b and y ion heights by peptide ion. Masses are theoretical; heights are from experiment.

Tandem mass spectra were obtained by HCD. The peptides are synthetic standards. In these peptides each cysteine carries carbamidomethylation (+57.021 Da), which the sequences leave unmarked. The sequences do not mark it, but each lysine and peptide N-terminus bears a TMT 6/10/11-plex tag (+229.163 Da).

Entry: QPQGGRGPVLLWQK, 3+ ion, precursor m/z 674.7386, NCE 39
	358.23;100% "b1"
	376.28;75% "y1"
	427.25;18% "b6++"
	455.76;4% "b7++"
	504.33;37% "y2"
	553.82;5% "b9++"
	583.34;11% "b3"
	610.36;14% "b10++"
	640.36;5% "b4"
	666.90;13% "b11++"
	690.41;48% "y3"
	697.38;5% "b5"
	720.44;5% "y11++"
	759.94;7% "b12++"
	803.50;20% "y4"
	823.97;12% "b13++"
	832.99;96% "y13++"
	916.58;10% "y5"
	1169.72;6% "y8"

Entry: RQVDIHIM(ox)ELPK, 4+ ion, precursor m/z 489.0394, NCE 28
	237.17;21% "y2++"
	293.71;1% "y3++"
	326.86;3% "b6+++"
	364.56;5% "b7+++"
	364.72;9% "b4++"
	376.28;8% "y1"
	413.57;33% "b8+++"
	421.26;2% "b5++"
	447.59;10% "y9+++"
	456.58;98% "b9+++"
	473.33;100% "y2"
	488.29;2% "y6++"
	489.79;54% "b6++"
	494.28;28% "b10+++"
	546.33;9% "b7++"
	586.41;3% "y3"
	613.36;2% "y8++"
	619.85;4% "b8++"
	670.88;1% "y9++"
	684.37;17% "b9++"
	715.46;3% "y4"
	728.43;1% "b4"
	740.91;3% "b10++"

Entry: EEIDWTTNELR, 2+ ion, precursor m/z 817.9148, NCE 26
	175.12;29% "y1"
	288.20;57% "y2"
	359.21;14% "b1"
	488.26;29% "b2"
	716.37;100% "b4"
	902.45;14% "b5"
	919.46;86% "y7"
	1347.63;29% "b9"

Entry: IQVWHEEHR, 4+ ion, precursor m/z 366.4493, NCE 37
	156.59;5% "y2++"
	175.12;70% "y1"
	312.18;61% "y2"
	343.25;100% "b1"
	354.16;64% "y5++"
	441.22;32% "y3"
	447.20;5% "y6++"
	471.31;46% "b2"
	570.26;80% "y4"
	570.38;5% "b3"
	707.32;39% "y5"
	893.40;3% "y6"

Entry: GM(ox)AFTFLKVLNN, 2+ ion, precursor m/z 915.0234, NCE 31
	247.10;7% "y2"
	287.19;11% "b1"
	360.19;3% "y3"
	434.23;10% "b2"
	505.26;11% "b3"
	652.33;17% "b4"
	685.90;57% "b8++"
	735.43;100% "b9++"
	753.38;10% "b5"
	791.98;94% "b10++"
	816.51;28% "y5"
	849.00;74% "b11++"
	900.45;9% "b6"
	929.60;13% "y6"
	1013.53;5% "b7"
	1076.67;15% "y7"
	1177.71;13% "y8"
	1324.78;7% "y9"

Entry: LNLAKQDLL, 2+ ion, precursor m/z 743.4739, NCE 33
	343.25;15% "b1"
	457.30;7% "b2"
	499.84;6% "b5++"
	563.87;7% "b6++"
	570.38;5% "b3"
	621.38;100% "b7++"
	641.42;6% "b4"
	677.93;23% "b8++"
	845.53;4% "y5"
	916.57;5% "y6"
	1029.65;2% "y7"
	1143.69;8% "y8"

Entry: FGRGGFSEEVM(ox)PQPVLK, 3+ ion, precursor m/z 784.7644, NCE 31
	343.24;10% "y4++"
	376.28;14% "y1"
	455.80;11% "y6++"
	489.36;18% "y2"
	529.32;4% "y7++"
	534.28;5% "b8++"
	588.43;6% "y3"
	598.80;17% "b9++"
	648.33;25% "b10++"
	685.48;100% "y4"
	721.85;53% "b11++"
	770.38;3% "b12++"
	813.54;3% "y5"
	834.41;34% "b13++"
	910.59;38% "y6"
	932.47;3% "b15++"
	988.53;1% "y16++"
	989.01;2% "b16++"
	1057.63;2% "y7"
	1196.59;9% "b9"
	1295.66;11% "b10"
	1442.69;13% "b11"
	1667.80;2% "b13"

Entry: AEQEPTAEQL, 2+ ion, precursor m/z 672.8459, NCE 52
	132.10;15% "y1"
	301.21;53% "b1"
	430.25;100% "b2"
	558.31;80% "b3"
	658.34;2% "y6"
	687.35;58% "b4"
	784.40;6% "b5"
	885.45;2% "b6"